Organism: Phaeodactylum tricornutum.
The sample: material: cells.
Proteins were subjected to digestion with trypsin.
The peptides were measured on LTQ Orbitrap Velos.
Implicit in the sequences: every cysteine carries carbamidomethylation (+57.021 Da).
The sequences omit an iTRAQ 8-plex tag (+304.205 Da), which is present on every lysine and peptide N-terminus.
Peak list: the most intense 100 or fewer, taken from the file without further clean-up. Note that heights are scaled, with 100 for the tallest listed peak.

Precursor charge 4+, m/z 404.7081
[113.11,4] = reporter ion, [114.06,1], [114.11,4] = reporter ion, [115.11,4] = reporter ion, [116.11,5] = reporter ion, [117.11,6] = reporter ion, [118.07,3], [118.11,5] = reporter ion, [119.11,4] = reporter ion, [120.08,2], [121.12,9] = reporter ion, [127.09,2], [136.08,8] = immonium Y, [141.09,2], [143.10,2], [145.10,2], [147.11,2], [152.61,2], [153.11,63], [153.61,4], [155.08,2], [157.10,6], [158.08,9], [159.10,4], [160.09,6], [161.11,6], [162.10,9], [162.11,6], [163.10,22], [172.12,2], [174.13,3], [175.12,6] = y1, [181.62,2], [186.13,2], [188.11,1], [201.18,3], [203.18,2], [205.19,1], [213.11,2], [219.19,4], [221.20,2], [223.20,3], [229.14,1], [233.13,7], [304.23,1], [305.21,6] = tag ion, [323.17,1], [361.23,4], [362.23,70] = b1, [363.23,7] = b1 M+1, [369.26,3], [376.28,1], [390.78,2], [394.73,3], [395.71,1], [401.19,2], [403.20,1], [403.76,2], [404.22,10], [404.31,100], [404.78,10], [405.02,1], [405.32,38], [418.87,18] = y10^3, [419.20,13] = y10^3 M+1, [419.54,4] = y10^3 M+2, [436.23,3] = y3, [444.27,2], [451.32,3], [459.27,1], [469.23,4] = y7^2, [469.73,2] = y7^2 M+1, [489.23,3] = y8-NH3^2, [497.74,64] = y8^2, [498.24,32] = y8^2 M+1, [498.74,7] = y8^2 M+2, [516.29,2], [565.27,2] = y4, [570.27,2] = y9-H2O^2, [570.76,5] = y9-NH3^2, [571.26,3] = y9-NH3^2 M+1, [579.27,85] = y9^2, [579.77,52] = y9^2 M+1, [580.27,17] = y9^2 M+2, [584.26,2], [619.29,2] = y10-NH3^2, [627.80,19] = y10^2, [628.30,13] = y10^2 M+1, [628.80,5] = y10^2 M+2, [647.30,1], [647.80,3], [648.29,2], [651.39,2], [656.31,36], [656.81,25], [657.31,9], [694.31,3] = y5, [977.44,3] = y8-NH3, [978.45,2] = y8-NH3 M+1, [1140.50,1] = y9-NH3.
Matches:
1. GPYGSREENFR, probability 0.99
Formula: C63[13C]7H106N21[15N]O22
Calculated monoisotopic mass: 1614.8057 Da
Precursor mass error: -1.5 ppm
Intensity explained: 52%
Cleavages seen: 8 of 10
From protein: Protein fucoxanthin chlorophyll a/c protein (Lhcf17, B7GC99)
Residues: 58-68
Neutral mass: 1614.803 Da